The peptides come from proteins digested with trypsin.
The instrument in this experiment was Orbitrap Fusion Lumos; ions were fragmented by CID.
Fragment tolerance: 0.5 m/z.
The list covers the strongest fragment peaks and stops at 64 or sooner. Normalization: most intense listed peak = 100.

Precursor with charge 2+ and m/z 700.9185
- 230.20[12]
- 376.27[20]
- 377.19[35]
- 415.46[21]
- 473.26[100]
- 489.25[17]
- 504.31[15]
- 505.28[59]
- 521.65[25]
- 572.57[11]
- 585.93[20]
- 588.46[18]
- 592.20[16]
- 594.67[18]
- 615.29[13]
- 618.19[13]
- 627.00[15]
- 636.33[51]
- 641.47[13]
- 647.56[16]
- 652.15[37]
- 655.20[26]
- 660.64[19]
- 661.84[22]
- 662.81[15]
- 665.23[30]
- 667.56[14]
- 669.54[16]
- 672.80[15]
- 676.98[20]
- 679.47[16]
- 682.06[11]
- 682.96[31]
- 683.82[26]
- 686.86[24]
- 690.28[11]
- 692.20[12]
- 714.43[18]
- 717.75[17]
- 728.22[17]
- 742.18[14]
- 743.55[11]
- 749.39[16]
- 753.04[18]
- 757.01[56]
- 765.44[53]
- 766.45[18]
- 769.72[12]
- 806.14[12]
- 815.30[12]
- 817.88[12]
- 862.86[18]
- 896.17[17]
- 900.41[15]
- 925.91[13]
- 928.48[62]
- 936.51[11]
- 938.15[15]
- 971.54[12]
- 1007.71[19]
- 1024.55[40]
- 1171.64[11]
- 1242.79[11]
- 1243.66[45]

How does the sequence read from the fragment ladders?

The 2+ precursor ion, m/z 700.9185, has neutral mass 1399.822 Da.

With water plus a proton (19.018) as the starting point, the y ladder from the C-terminus reads:
y1 376.27: +357.25 = K(+229.16)
y2 473.26: +96.99 = P
y3 636.33: +163.07 = Y
y4 749.39: +113.06 = L/I
y6 1024.55: +275.16 = maybe C(+57.02) + D, or F + Q, or M(+15.99) + Q; order not shown
From the last y ion up to MH+: 376.28 = F with the terminal +229.16

b ladder, starting at 1.007 for a proton, read from the N-terminus:
b1 377.19: +376.18 = F with the terminal +229.16
b2 505.28: +128.09 = Q
b3 652.15: +146.87 = F
b4 765.44: +113.29 = L/I
b5 928.48: +163.04 = Y
From the end of the b ladder to the whole peptide (MH+, less water): 454.34 = maybe K(+229.16) + P; order not shown

It matches [TMT6plex]-FQFLYPK[TMT6plex], which is 1399.827 Da by calculation. The ladders do not distinguish L from I.

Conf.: high, 99%
Explained peaks:
y1	376.27
b1	377.19
y2	473.26
b2	505.28
y3	636.33
b3	652.15
y4	749.39
b4	765.44
b4 13C	766.45
b5	928.48
y6	1024.55